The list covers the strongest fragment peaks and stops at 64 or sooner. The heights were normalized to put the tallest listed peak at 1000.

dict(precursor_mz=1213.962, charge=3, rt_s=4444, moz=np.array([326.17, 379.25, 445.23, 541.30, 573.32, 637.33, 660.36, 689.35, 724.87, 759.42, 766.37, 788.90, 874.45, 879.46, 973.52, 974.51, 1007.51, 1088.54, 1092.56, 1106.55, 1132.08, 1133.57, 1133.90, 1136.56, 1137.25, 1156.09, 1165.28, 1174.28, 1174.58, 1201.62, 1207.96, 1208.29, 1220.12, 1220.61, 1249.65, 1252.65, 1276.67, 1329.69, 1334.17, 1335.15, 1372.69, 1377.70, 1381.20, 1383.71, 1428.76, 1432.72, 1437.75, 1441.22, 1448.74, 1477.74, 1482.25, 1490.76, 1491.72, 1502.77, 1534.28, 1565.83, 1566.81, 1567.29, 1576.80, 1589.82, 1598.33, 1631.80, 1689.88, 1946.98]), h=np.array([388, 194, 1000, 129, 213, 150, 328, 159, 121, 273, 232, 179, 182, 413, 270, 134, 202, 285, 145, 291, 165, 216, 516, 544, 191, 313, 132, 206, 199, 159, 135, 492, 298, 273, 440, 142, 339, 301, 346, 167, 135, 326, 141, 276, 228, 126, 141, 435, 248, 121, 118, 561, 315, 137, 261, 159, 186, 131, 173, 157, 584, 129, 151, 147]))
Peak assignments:
y4: 445.23
b27^2: 1598.33
b25^2: 1490.76
b9: 1136.56
y29^3+i: 1133.90
precursor-NH3^3: 1208.29
b10: 1249.65
b24^2: 1441.22
b7: 879.46
internal-PDL: 326.17
b22^2: 1334.17
b21^2: 1276.67
y6: 660.36
b11: 1377.70
b19^2: 1156.09
y12: 1329.69
b20^2: 1220.12
b18^2: 1106.55
y10: 1088.54
b23^2: 1383.71
y7: 759.42
y9: 973.52
b26^2: 1534.28
b12: 1448.74
b6: 766.37
y13: 1428.76
y29^3: 1133.57
y5: 573.32
b8: 1007.51
b3: 379.25
y27^2: 1566.81
y8: 874.45
b13^2: 788.90
b13: 1576.80
y20^2: 1132.08
y11: 1201.62
b11^2: 689.35
y14: 1565.83
b27-NH3^2: 1589.82
b14: 1689.88
b5: 637.33
b16: 1946.98
y22^2: 1252.65
y24^2: 1381.20
y25^2: 1437.75
y24-NH3^2: 1372.69
precursor-H2O^3: 1207.96
b24-NH3^2: 1432.72
b12^2: 724.87
b25-NH3^2: 1482.25
Peptide matches:
1) KLHEEEIQELQAQIQEQHVQIDVDVSKPDLT 0.90
Modified residues: none | Molecular formula: C157H255N43O56 | Source protein: Vimentin (VIM, P08670) | Measured neutral mass: 3638.864 Da

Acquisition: The sample analysed here came from Homo sapiens. Sample conditions: material: lung tissue; clinical group: adjacent non-malignant lung tissue; method: nanoLC-MS/MS, Q Exactive Plus, data-dependent, label-free. Dissociation method: HCD.